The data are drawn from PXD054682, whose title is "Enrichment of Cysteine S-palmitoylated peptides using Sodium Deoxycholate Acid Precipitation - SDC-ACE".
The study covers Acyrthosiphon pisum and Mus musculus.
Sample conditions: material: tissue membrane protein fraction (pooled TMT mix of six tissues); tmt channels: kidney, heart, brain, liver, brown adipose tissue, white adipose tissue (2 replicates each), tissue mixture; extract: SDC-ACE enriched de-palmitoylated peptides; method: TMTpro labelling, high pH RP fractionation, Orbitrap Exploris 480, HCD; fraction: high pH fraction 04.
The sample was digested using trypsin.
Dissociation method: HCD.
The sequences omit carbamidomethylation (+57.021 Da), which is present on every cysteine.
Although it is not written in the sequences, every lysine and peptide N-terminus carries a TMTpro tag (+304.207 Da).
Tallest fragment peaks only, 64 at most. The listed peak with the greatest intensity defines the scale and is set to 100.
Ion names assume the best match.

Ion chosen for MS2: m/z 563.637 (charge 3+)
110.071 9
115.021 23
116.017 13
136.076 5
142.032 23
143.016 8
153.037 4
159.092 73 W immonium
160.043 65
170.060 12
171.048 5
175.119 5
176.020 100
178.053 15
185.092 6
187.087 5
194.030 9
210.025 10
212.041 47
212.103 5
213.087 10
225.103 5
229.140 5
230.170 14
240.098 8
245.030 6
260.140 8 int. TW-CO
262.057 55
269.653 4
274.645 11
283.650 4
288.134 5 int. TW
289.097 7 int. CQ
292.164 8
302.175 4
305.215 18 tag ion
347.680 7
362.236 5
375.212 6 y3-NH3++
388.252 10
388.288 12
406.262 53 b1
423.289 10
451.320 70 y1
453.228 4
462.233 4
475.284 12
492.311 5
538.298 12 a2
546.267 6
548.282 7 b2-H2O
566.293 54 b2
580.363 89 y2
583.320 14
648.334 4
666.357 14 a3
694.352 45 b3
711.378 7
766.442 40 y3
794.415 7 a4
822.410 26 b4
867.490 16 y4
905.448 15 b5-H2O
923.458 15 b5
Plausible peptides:
1) TCQQTWEK (confident, 99%)
Modified residues: only the fixed ones
Formula: C61[13C]14H119N15[15N]4O22S
Bonds covered: 7 of 7
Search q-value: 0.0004
Protein: V-type proton ATPase subunit C 1 (Atp6v1c1, Q9Z1G3)
Precursor neutral mass: 1687.889 Da
Stretches of unproven order: none